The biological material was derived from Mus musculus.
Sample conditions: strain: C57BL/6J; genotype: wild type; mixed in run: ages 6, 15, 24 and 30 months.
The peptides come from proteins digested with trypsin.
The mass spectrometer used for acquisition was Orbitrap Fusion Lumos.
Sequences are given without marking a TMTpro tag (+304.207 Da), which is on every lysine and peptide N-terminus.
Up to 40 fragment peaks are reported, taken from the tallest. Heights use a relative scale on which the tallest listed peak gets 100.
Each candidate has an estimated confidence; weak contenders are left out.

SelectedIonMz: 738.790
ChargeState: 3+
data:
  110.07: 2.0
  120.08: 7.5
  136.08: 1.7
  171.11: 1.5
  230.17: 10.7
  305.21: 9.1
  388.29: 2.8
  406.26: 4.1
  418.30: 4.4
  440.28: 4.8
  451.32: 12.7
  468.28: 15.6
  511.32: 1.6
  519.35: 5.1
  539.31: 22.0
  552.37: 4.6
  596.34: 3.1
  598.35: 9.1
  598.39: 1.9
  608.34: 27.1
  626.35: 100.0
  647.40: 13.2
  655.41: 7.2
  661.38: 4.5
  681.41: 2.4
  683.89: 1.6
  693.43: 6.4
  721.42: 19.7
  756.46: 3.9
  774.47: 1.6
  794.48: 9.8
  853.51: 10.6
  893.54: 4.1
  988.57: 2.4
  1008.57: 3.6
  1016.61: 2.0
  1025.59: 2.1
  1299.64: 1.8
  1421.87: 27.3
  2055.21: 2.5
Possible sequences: {"LQDLVDKLQ[+0.9840]TK": 0.90}
Elemental formula: C81[13C]21H175N17[15N]6O29; Share of listed intensity explained: 12%; Backbone bonds with an ion: 7 of 10; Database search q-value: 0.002; Protein match: Myosin-4 (Myh4, Q5SX39); Precursor neutral mass: 2213.348 Da; Stretches of unproven order: Q2-D3, V5-D6, K7-L8
Interpreted peaks: 451.32 = y1, 552.37 = y2, 681.41 = y3, 418.30 = b1, 661.38 = b3, 774.47 = b4, 988.57 = b6, 756.46 = b4-H2O, 305.21 = tag ion